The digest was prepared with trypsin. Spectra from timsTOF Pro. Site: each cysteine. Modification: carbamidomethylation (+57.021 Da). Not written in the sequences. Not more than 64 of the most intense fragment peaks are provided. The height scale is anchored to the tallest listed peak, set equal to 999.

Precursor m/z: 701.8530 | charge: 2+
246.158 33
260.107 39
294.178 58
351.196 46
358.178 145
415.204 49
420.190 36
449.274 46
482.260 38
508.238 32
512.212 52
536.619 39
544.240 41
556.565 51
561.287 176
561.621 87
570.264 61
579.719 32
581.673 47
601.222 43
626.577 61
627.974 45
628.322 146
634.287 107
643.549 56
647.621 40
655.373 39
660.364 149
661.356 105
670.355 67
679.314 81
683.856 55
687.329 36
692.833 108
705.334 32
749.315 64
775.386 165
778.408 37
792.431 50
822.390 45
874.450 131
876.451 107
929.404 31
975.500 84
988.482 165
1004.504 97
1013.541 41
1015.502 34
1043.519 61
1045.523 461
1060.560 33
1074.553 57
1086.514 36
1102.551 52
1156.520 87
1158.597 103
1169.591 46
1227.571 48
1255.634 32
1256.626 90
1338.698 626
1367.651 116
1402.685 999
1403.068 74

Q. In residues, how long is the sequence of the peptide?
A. Length: 13 residues.

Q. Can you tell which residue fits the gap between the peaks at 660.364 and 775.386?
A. The observed gap, 115.022, agrees with the residue mass of aspartate (D), 115.027.

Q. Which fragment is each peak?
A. y2 at 246.158; b3-64 at 294.178; b3 at 358.178; b4 at 415.204; b5-17 at 512.212; b6 at 628.322; y6 at 660.364; y7 at 775.386; b8-64 at 778.408; y8 at 874.450; y10 at 1045.523; y11 at 1158.597; precursor at 1402.685

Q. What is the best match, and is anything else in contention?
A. M[Oxidation]PIGNVDVSIDAR (prob. 0.99)

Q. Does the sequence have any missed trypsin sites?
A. Zero.

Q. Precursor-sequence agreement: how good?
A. Theoretical m/z 701.8534; mass error -0.5 ppm.

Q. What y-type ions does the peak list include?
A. y2, y6, y7, y8, y10 and y11.